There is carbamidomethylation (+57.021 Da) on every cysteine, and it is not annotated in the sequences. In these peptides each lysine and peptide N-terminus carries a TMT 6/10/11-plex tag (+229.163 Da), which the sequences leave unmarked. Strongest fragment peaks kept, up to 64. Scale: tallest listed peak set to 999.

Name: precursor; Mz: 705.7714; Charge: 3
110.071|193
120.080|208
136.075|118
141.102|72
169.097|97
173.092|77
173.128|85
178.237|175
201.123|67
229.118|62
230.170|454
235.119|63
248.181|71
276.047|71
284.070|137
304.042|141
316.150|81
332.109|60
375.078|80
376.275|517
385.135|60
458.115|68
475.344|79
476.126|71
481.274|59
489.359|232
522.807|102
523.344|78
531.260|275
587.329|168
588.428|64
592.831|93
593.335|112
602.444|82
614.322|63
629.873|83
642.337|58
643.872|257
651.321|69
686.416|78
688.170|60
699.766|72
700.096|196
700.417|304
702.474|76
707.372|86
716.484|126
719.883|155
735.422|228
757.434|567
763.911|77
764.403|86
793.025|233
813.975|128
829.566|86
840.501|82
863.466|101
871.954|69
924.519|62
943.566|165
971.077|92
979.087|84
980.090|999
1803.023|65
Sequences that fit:
1) GEDGVKELLNIIK [99%]
Mods: only the fixed ones | Formula: C87[13C]12H170N19[15N]3O27 | Monoisotopic mass: 2114.2919 Da | Error: +0.2 ppm | Bonds covered: 8 of 12 | Protein: FMN hydroxy acid dehydrogenase domain-containing protein (HAO2, A0ABI8A0E3) | Organism: Felis catus
Assignments: cleaved tag at 230.170 | y1 at 376.275 | y2 at 489.359 | b6²⁺ at 522.807 | b3 at 531.260 | b7²⁺ at 587.329 | y3 at 602.444 | b8²⁺ at 643.872 | parent-H2O³⁺ at 699.766 | parent-NH3³⁺ at 700.096 | b9²⁺ at 700.417 | y4 at 716.484 | b10²⁺ at 757.434 | y10²⁺ at 793.025 | b11²⁺ at 813.975 | y5 at 829.566

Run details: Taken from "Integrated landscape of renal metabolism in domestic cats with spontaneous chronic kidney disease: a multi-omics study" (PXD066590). organism=Felis catus. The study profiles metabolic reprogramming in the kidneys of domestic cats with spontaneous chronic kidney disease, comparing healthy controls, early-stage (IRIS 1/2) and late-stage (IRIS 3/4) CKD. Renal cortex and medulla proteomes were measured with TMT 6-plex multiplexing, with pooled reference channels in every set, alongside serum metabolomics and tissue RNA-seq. The sample: material: kidney medulla. The sample was digested using trypsin. Which instrument? Orbitrap Fusion Lumos.